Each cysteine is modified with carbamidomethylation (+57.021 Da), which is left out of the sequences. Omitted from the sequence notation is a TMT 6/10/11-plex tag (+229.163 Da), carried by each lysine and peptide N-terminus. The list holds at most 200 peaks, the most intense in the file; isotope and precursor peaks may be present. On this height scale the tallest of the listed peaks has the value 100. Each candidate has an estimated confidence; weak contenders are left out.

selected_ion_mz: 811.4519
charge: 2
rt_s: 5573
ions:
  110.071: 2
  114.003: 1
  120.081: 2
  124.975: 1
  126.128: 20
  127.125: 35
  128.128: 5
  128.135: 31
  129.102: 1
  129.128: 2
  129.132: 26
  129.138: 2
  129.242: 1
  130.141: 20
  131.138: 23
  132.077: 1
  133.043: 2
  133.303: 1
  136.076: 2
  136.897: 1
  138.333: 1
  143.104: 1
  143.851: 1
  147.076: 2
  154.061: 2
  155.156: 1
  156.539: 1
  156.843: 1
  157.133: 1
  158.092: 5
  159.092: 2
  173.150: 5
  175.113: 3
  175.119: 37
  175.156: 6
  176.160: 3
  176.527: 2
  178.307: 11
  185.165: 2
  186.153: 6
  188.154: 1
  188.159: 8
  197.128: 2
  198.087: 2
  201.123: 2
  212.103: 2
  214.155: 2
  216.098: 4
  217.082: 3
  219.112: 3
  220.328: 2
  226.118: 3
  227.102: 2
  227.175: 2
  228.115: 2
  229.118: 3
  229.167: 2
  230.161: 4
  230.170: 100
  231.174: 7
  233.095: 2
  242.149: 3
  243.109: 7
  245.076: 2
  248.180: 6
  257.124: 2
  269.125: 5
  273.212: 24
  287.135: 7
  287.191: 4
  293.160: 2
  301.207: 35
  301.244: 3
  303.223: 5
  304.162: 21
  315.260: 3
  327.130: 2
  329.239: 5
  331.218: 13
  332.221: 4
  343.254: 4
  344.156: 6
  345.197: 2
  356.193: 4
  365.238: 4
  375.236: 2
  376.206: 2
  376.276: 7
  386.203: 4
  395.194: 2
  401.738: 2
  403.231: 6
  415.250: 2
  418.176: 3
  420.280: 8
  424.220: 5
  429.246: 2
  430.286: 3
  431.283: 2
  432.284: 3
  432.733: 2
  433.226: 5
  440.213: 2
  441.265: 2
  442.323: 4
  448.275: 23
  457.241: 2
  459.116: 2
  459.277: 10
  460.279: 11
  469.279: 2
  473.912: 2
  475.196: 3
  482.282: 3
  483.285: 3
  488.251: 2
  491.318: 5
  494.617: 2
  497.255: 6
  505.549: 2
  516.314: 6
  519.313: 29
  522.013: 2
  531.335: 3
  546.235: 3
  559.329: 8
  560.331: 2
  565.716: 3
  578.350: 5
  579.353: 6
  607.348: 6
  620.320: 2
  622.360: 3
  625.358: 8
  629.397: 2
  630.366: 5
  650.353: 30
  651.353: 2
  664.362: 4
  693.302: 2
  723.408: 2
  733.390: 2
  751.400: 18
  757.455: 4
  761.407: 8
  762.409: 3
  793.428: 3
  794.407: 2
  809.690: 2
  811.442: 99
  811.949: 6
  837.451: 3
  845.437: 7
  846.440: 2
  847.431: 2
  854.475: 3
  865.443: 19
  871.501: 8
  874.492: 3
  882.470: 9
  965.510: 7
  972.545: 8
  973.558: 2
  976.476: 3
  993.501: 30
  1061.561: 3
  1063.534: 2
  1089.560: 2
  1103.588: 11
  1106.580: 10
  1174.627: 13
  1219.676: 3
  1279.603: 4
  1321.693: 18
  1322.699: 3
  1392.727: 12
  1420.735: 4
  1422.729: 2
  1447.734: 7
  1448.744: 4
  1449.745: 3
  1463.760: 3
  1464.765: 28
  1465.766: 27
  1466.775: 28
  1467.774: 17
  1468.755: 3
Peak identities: [(175.12, "y_1 +R"), (304.16, "y_2 +E"), (403.23, "y_3 +V"), (516.31, "y_4 +L"), (629.40, "y_5 +I"), (757.46, "y_6 +Q"), (871.50, "y_7 +N"), (972.55, "y_8 +T"), (1103.59, "y_9 +M"), (1174.63, "y_10 +A"), (1321.69, "y_11 +F"), (301.21, "b_1 +A"), (448.28, "b_2 +F"), (519.31, "b_3 +A"), (650.35, "b_4 +M"), (751.40, "b_5 +T"), (865.44, "b_6 +N"), (993.50, "b_7 +Q"), (1106.58, "b_8 +I"), (1219.68, "b_9 +L"), (158.09, "y_1-NH3"), (287.14, "y_2-NH3"), (386.20, "y_3-NH3"), (854.48, "y_7-NH3"), (733.39, "b_5-H2O"), (847.43, "b_6-H2O"), (976.48, "b_7-NH3"), (1089.56, "b_8-NH3"), (273.21, "a_1"), (420.28, "a_2"), (491.32, "a_3"), (622.36, "a_4"), (723.41, "a_5"), (837.45, "a_6"), (965.51, "a_7"), (198.09, "int(TN-H2O)"), (201.12, "int(VE-CO)"), (214.16, "int(QI-CO)"), (216.10, "int(TN)"), (219.11, "int(FA)"), (227.18, "int(IL)"), (229.12, "int(VE)"), (233.10, "int(MT)"), (242.15, "int(QI)"), (243.11, "int(NQ)"), (344.16, "int(TNQ)"), (356.19, "int(NQI)"), (418.18, "int(AMTN)"), (457.24, "int(TNQI)"), (469.28, "int(NQIL)"), (475.20, "int(MTNQ)"), (120.08, "immonium F"), (230.17, "cleaved tag"), (126.13, "reporter"), (127.13, "reporter"), (128.13, "reporter"), (128.14, "reporter"), (129.13, "reporter"), (129.13, "reporter"), (129.14, "reporter"), (130.14, "reporter"), (131.14, "reporter"), (231.17, "cleaved tag isotope"), (651.35, "b_4 isotope"), (1322.70, "y_11 isotope")]
What it could be:
1. AFAMTNQILVER, 99%
Modified residues: only the fixed ones
Matched intensity: 55%
Backbone bonds with an ion: 11 of 11
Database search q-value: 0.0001
Taxon: Mus musculus
Precursor neutral mass: 1620.889 Da

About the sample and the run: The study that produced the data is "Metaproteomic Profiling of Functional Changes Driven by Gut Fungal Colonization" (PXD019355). Origin (species): Mus musculus. Sample conditions: material: jejunal tissue. Enzyme: trypsin. The instrument was Orbitrap Fusion Lumos, and the fragmentation method was HCD.